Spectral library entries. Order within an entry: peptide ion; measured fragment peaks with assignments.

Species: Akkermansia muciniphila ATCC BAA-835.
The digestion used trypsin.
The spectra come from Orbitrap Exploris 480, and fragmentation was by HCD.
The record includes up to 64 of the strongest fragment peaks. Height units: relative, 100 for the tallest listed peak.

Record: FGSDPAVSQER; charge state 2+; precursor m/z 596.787
| 110.071 | 2 |,
| 120.081 | 40 | = immonium F,
| 129.102 | 4 |,
| 130.068 | 1 |,
| 141.103 | 2 | = int(PA-28),
| 169.097 | 5 | = int(PA),
| 175.119 | 5 | = y1,
| 177.102 | 8 | = a2,
| 185.057 | 1 | = int(SD-18),
| 203.067 | 2 | = int(SD),
| 205.097 | 23 | = b2,
| 213.087 | 1 | = int(DP),
| 242.077 | 3 | = int(GSD-18),
| 243.145 | 1 |,
| 260.087 | 2 | = int(GSD),
| 264.134 | 1 | = a3,
| 268.166 | 2 | = int(PAV),
| 272.106 | 1 |,
| 274.119 | 3 | = b3-18,
| 284.124 | 2 | = int(DPA),
| 292.129 | 8 | = b3,
| 303.178 | 1 |,
| 304.161 | 2 | = y2,
| 356.231 | 2 |,
| 361.151 | 1 |,
| 389.146 | 8 | = b4-18,
| 393.709 | 29 | = y7^2,
| 407.156 | 17 | = b4,
| 432.221 | 3 | = y3,
| 451.223 | 2 | = y8^2,
| 480.258 | 1 |,
| 485.734 | 1 | = y9-18^2,
| 486.192 | 1 |,
| 503.260 | 1 |,
| 504.206 | 1 | = b5,
| 519.252 | 29 | = y4,
| 557.233 | 1 | = b6-18,
| 575.244 | 2 | = b6,
| 578.770 | 1 |,
| 587.287 | 3 |,
| 587.779 | 6 | = prec-18^2,
| 618.321 | 17 | = y5,
| 664.848 | 2 |,
| 674.314 | 3 | = b7,
| 682.315 | 2 |,
| 689.358 | 16 | = y6,
| 746.339 | 1 |,
| 768.400 | 2 | = y7-18,
| 769.385 | 3 | = y7-17,
| 780.926 | 2 |,
| 786.411 | 100 | = y7,
| 819.376 | 1 |,
| 837.460 | 7 |,
| 901.439 | 10 | = y8,
| 920.418 | 1 |,
| 988.469 | 10 | = y9,
| 1045.491 | 15 | = y10
P(correct): 99%

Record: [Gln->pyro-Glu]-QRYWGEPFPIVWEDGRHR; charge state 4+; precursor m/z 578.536
| 102.055 | 7 | = immonium E,
| 104.053 | 1 |,
| 110.071 | 4 | = immonium H,
| 120.081 | 6 | = immonium F,
| 129.102 | 6 |,
| 130.050 | 2 |,
| 130.065 | 4 |,
| 136.075 | 4 | = immonium Y,
| 159.091 | 3 | = immonium W,
| 170.045 | 2 |,
| 175.119 | 9 | = y1,
| 183.149 | 12 | = int(PI-28),
| 187.071 | 5 | = int(GE),
| 211.144 | 7 | = int(PI),
| 217.134 | 15 | = int(PF-28),
| 245.128 | 4 | = int(PF),
| 263.155 | 5 | = y4^2,
| 268.141 | 2 | = b2,
| 295.146 | 2 |,
| 310.212 | 3 | = int(PIV),
| 312.178 | 2 | = y2,
| 361.210 | 2 |,
| 402.177 | 3 | = b6^2,
| 422.223 | 11 | = y10^3,
| 431.204 | 2 | = b3,
| 441.911 | 3 |,
| 450.704 | 2 | = b7^2,
| 465.259 | 2 |,
| 478.228 | 6 | = y7^2,
| 500.252 | 1 |,
| 508.276 | 1 | = y4-17,
| 519.251 | 2 | = y8-17^2,
| 525.301 | 5 | = y4,
| 527.762 | 24 | = y8^2,
| 545.250 | 2 |,
| 549.787 | 6 |,
| 570.296 | 2 |,
| 584.304 | 13 | = y9^2,
| 589.289 | 2 | = a4,
| 613.837 | 3 |,
| 617.283 | 9 | = b4,
| 623.823 | 4 | = y10-18^2,
| 624.319 | 7 | = y10-17^2,
| 632.831 | 100 | = y10^2,
| 646.314 | 2 | = a5,
| 662.365 | 1 |,
| 674.304 | 17 | = b5,
| 675.296 | 5 |,
| 706.366 | 7 | = y11^2,
| 740.363 | 2 | = int(PIVWED),
| 745.884 | 2 | = y12-18^2,
| 746.382 | 2 | = y12-17^2,
| 752.344 | 2 | = y6-17,
| 754.892 | 21 | = y12^2,
| 775.342 | 6 |,
| 803.347 | 58 | = b6,
| 938.420 | 4 | = y7-17,
| 953.481 | 2 |,
| 955.460 | 2 |,
| 993.544 | 1 |,
| 1019.476 | 6 | = a8,
| 1037.496 | 2 | = y8-17,
| 1047.471 | 7 | = b8,
| 1090.550 | 3 |
P(correct): 99%

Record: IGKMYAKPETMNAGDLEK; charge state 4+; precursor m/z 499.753
| 101.071 | 8 |,
| 102.055 | 7 | = immonium E,
| 104.053 | 48 | = immonium M,
| 110.071 | 16 |,
| 120.081 | 9 |,
| 129.102 | 100 | = y1-18,
| 130.086 | 16 | = y1-17,
| 136.076 | 11 | = immonium Y,
| 147.113 | 31 | = y1,
| 157.097 | 6 |,
| 175.119 | 19 |,
| 186.124 | 25 | = int(GK),
| 199.109 | 6 | = int(PE-28),
| 201.124 | 7 |,
| 227.103 | 15 | = int(PE),
| 240.134 | 7 |,
| 258.145 | 21 | = y2-18,
| 259.617 | 7 |,
| 276.156 | 20 | = y2,
| 286.140 | 6 | = int(GDL),
| 299.208 | 10 | = b3,
| 328.151 | 9 | = int(PET),
| 345.167 | 6 |,
| 356.662 | 7 |,
| 359.165 | 6 |,
| 389.240 | 28 | = y3,
| 416.185 | 6 |,
| 430.249 | 18 | = b4,
| 450.207 | 9 |,
| 456.248 | 9 | = int(KPET),
| 464.228 | 6 |,
| 482.265 | 7 |,
| 483.257 | 10 |,
| 494.234 | 9 |,
| 494.613 | 10 |,
| 501.805 | 16 |,
| 503.758 | 6 |,
| 504.267 | 30 | = y4,
| 505.262 | 7 |,
| 548.823 | 22 |,
| 551.291 | 17 | = b10-18^2,
| 552.286 | 7 |,
| 560.297 | 30 | = b10^2,
| 561.289 | 76 | = y5,
| 587.817 | 12 |,
| 593.314 | 13 | = b5,
| 605.368 | 26 |,
| 620.654 | 6 |,
| 625.813 | 12 | = b11^2,
| 626.318 | 13 | = b11^2 M+1,
| 632.324 | 41 | = y6,
| 657.375 | 6 |,
| 664.351 | 18 | = b6,
| 666.363 | 14 |,
| 682.837 | 8 | = b12^2,
| 685.873 | 22 |,
| 687.415 | 10 |,
| 729.343 | 20 | = y7-17,
| 746.369 | 34 | = y7,
| 761.414 | 7 |,
| 792.453 | 8 |,
| 821.383 | 7 |,
| 1006.506 | 9 |,
| 1187.506 | 6 |
P(correct): 99%